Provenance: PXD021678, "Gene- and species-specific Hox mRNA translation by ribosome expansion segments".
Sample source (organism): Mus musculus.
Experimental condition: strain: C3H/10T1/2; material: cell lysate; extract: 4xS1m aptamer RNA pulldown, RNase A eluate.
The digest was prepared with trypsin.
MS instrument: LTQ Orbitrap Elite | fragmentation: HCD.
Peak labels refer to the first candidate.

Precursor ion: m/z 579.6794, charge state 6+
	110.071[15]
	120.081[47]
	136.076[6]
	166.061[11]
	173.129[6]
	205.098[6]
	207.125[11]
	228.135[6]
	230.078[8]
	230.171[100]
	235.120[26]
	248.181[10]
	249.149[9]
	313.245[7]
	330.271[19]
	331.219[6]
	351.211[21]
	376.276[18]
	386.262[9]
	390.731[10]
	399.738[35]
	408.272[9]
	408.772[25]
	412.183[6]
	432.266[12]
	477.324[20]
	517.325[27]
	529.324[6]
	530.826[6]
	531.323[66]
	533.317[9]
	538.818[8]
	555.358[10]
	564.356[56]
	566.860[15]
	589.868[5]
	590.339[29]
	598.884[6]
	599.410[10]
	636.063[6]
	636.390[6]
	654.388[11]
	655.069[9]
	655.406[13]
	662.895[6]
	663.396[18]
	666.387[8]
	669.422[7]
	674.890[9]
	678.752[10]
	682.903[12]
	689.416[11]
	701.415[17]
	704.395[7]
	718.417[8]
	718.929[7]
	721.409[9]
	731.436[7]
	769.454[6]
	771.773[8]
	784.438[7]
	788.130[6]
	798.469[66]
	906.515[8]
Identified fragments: 110.071 -> Imm-H, 120.081 -> Imm-F, 205.098 -> int. FG, 207.125 -> int. PH-CO, 228.135 -> int. GAV, 230.078 -> int. DGG, 230.171 -> tag ion, 235.120 -> int. PH, 331.219 -> b1, 351.211 -> y4++, 376.276 -> y1, 390.731 -> y5-H2O++, 399.738 -> y5++, 432.266 -> b2, 477.324 -> y2, 531.323 -> b6++, 533.317 -> b3, 564.356 -> y3, 590.339 -> b4, 599.410 -> int. GALK[TMT6plex], 636.063 -> b12+++, 654.388 -> b8++, 655.069 -> b13+++, 655.406 -> b13+++ isotope, 678.752 -> b14+++, 682.903 -> b9++, 701.415 -> y4, 718.417 -> b10++, 784.438 -> y14++, 788.130 -> b18+++, 798.469 -> y5
Candidate: [TMT6plex]-TTTGNK[TMT6plex]VFGALK[TMT6plex]GAVDGGLSIPHSTK[TMT6plex] (confident)
Mass error: +3.0 ppm | Bond coverage: 17 of 25 | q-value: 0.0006 | Protein's organism: Mus musculus | Order not shown by the fragments: N5-K6, V7-F8, L11-K12, V15-G18, L19-I21